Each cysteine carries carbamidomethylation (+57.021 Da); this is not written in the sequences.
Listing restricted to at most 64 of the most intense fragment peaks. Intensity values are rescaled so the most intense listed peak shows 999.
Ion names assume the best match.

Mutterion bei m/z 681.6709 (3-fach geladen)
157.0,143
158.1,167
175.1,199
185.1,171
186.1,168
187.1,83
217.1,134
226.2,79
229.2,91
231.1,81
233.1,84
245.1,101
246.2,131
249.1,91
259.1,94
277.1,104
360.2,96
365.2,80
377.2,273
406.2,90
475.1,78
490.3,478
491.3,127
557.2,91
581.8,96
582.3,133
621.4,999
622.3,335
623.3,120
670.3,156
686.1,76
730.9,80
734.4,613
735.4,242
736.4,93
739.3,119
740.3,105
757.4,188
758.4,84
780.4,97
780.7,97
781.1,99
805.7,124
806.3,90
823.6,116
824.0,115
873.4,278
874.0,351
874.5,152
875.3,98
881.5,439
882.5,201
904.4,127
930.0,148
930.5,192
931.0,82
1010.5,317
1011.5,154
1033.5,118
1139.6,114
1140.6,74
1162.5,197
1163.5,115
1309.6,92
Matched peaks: 158.1: a2 or y1-NH3, 175.1: y1, 229.2: y2-NH3, 246.2: y2, 377.2: y3, 490.3: y4, 491.3: y4 isotope, 557.2: b5, 581.8: b10++ or y14+++, 621.4: y5, 622.3: y5 isotope, 670.3: b6, 734.4: y6, 735.4: y6 isotope, 739.3: b7-H2O, 757.4: b7, 758.4: b7 isotope, 881.5: y7, 882.5: y7 isotope, 904.4: b8, 1010.5: y8, 1011.5: y8 isotope, 1033.5: b9, 1139.6: y9, 1140.6: y9 isotope, 1162.5: b10, 1163.5: b10 isotope, 1309.6: b11
Peptide: NADKQLSFEEFIMLMAR (prob. 99%)
Chemical formula: C90H143N23O27S2 | Theoretical neutral mass: 2041.9965 Da | Mass error: -2.8 ppm | Explained intensity: 59% | Backbone bonds with an ion: 12 of 16 | Source protein: Protein S100-A9 (S100A9, P06702) | Species: Homo sapiens | Measured neutral mass: 2041.991 Da | Termini: one end was not made by the enzyme | Order not shown by the fragments: N1-Q5

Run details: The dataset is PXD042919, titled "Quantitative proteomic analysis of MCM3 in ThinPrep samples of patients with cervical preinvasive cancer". The sample was obtained from Homo sapiens. Conditions of this sample: material: cervical cytology cells (ThinPrep liquid-based sample); method: Orbitrap Fusion, DDA. Digestion protease: trypsin. The fragment scans are low resolution (about ±0.5 m/z).